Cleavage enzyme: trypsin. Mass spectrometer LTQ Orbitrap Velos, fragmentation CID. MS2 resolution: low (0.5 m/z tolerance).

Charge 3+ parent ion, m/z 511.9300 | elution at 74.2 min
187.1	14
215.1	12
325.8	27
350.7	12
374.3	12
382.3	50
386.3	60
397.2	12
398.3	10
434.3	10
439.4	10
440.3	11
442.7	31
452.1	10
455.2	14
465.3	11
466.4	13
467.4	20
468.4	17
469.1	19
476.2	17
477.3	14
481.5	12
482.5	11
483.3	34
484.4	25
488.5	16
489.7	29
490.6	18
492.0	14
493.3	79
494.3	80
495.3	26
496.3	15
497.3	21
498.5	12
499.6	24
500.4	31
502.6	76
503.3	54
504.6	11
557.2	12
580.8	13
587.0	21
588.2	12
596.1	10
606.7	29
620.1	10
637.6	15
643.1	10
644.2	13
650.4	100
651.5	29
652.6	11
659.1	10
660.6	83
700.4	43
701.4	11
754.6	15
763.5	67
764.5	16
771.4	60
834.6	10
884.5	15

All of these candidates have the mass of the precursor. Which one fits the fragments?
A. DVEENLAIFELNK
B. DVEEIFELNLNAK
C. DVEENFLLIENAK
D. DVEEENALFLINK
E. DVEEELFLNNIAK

A, which is DVEENLAIFELNK. Matched b and y ions: 14 for A, 3 for B, 4 for C, 5 for D and 4 for E.

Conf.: 0.99
Marked peaks: 374.3 y3 | 503.3 y4 | 650.4 y5 | 763.5 y6 | 382.3 y6 2+ | 834.6 y7 | 596.1 y10 2+ | 660.6 y11 2+ | 215.1 b2 | 700.4 b6 | 350.7 b6 2+ | 771.4 b7 | 386.3 b7 2+ | 884.5 b8 | 442.7 b8 2+ | 580.8 b10 2+ | 637.6 b11 2+ | 651.5 y5 isotope | 701.4 b6 isotope | 764.5 y6 isotope